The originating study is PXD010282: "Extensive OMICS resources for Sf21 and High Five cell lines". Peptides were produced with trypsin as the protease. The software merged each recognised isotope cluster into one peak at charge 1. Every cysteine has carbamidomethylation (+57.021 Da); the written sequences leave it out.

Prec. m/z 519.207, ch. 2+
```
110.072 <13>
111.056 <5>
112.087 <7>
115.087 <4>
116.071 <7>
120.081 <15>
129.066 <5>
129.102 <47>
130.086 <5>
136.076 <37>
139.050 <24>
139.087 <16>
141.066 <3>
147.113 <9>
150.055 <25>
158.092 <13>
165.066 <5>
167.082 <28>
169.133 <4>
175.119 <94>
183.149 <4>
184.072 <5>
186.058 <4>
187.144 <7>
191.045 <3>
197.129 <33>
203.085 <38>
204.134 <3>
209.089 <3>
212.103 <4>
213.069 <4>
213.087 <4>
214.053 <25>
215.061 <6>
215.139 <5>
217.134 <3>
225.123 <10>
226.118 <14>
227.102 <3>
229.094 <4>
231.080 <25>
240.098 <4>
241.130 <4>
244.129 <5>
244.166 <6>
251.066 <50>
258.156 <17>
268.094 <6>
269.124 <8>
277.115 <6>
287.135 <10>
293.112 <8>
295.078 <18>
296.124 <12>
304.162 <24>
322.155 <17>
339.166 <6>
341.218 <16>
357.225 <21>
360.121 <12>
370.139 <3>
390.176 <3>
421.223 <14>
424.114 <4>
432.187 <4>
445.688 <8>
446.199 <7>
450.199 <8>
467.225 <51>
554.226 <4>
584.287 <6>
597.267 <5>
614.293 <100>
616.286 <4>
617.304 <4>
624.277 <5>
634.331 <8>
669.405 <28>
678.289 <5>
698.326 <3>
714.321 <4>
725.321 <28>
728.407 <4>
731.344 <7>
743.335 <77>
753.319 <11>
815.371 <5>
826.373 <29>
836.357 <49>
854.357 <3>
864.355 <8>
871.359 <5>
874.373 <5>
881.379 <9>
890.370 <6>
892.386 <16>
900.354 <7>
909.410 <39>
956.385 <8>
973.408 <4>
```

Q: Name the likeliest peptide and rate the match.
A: {"M[+15.9949]M[+15.9949]EFYER": 0.99}

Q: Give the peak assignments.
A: 112.087 (immonium R-NH3); 120.081 (immonium F); 136.076 (immonium Y); 158.092 (y(1)-NH3+); 175.119 (y(1)+); 231.080 (b(2)-CH4SO+); 287.135 (y(2)-NH3+); 295.078 (b(2)+); 304.162 (y(2)+); 360.121 (b(3)-CH4SO+); 445.688 (y(6)++); 450.199 (y(3)-NH3+); 467.225 (y(3)+); 597.267 (y(4)-NH3+); 614.293 (y(4)+); 725.321 (y(5)-H2O+); 743.335 (y(5)+); 826.373 (y(6)-CH4SO+); 890.370 (y(6)+)

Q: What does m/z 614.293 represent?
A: The annotation at m/z 614.293 is y(4)+, which stands for the last 4 residues (FYER), charge 1+.

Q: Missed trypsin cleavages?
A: No missed sites.